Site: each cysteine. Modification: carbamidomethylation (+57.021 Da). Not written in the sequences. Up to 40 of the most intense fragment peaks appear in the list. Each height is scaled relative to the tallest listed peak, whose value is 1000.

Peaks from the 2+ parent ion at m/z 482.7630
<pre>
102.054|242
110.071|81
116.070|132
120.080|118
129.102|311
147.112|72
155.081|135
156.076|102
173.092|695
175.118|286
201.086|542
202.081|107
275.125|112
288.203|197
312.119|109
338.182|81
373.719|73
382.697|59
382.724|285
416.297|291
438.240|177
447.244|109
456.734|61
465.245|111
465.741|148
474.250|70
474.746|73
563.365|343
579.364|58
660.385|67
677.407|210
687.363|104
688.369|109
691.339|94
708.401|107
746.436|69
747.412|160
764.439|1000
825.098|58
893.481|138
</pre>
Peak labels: 175.118 -> y1 +R | 288.203 -> y2 +L | 416.297 -> y3 +K | 563.365 -> y4 +F | 677.407 -> y5 +N | 764.439 -> y6 +S | 382.724 -> y6 2+ | 893.481 -> y7 +E | 447.244 -> y7 2+ | 201.086 -> b2 +AE | 660.385 -> y5-NH3 | 746.436 -> y6-H2O | 747.412 -> y6-NH3 | 373.719 -> y6-H2O 2+ | 438.240 -> y7-H2O 2+ | 173.092 -> a2 | 474.250 -> p-NH3 2+ | 202.081 -> internal-SN | 102.054 -> imm(E) | 120.080 -> imm(F)
Leading candidate: AESNFKLR (confident)
Modifications: none
Formula: C42H69N13O13
Precursor error: -2.4 ppm
Intensity explained: 71%
Bond coverage: 7 of 7
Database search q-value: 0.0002
Protein match: AAA ATPase (Fjoh_4877, A5FA88)
Location: 231-238
Taxon: Flavobacterium johnsoniae
Precursor neutral mass: 963.511 Da

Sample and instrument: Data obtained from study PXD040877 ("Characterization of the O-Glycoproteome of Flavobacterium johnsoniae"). The sample analysed here came from Flavobacterium johnsoniae UW101. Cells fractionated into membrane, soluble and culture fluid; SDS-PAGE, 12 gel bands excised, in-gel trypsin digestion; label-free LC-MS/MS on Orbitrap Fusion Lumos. The sample: strain: UW101; extract: SDS-PAGE gel bands, trypsin digest. Peptides were generated by digestion with trypsin. Mass spectrometer used: Orbitrap Fusion Lumos.